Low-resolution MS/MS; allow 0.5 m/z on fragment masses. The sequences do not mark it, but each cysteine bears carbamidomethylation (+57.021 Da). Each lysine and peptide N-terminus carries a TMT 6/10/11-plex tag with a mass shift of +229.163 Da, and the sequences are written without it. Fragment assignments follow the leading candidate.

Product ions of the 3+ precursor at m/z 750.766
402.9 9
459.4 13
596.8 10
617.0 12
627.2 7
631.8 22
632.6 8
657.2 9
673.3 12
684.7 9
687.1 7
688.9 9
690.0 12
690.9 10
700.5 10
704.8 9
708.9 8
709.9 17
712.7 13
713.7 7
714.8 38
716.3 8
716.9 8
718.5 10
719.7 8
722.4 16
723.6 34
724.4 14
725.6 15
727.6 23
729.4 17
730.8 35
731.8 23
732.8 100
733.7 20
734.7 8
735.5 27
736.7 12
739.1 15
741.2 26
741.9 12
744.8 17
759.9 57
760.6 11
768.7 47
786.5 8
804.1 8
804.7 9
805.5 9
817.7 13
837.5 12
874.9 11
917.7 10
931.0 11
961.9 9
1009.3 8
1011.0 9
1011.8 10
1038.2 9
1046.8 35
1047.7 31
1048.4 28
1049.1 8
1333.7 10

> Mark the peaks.
mz,ion
804.7,y3
917.7,y4
459.4,y4^2
673.3,y9^2
723.6,y10^2
817.7,y12^2
874.9,y13^2
931.0,y14^2
718.5,b4
805.5,b5
631.8,b10^2
1333.7,b11
759.9,b13^2
786.5,y3-H2O
714.8,b12-H2O^2 or y10-H2O^2
744.8,p-H2O^3

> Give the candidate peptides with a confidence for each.
CLNTSTNANGAIAKK, very strong, 99%

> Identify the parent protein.
Putative Xaa-Pro aminopeptidase FRA1 (FRA1, Q07825), residues 422 to 436.

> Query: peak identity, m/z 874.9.
m/z 874.9 corresponds to y13^2, i.e. the last 13 residues (NTSTNANGAIAKK), charge 2+.

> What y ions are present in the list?
y3, y4, y9, y10, y12, y13 and y14.

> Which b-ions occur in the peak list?
b4, b5, b10, b11 and b13.